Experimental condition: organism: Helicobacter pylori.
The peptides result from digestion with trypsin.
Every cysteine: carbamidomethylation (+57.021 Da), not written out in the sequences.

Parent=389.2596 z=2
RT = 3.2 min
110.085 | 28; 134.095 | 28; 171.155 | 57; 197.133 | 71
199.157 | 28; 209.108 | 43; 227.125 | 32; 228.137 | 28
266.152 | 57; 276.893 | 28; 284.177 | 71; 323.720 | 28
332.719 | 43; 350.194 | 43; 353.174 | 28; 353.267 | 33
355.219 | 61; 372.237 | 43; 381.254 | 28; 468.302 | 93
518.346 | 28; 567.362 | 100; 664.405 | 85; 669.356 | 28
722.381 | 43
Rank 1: IPVIAHK, 98%
Elemental formula: C37H64N10O8; Calculated monoisotopic mass: 776.4909 Da; Explained intensity: 30%; Bonds covered: 4 of 6; Precursor neutral mass: 776.505 Da; Stretches of unproven order: I4-A5, H6-K7
Explained peaks:
110.085 | 28 ?; 134.095 | 28 ?; 171.155 | 57 ?; 197.133 | 71 ?
199.157 | 28 ?; 209.108 | 43 ?; 227.125 | 32 ?; 228.137 | 28 ?
266.152 | 57 ?; 276.893 | 28 ?; 284.177 | 71 y(2); 323.720 | 28 ?
332.719 | 43 ?; 350.194 | 43 ?; 353.174 | 28 ?; 353.267 | 33 ?
355.219 | 61 ?; 372.237 | 43 ?; 381.254 | 28 ?; 468.302 | 93 y(4)
518.346 | 28 ?; 567.362 | 100 y(5); 664.405 | 85 y(6); 669.356 | 28 ?
722.381 | 43 ?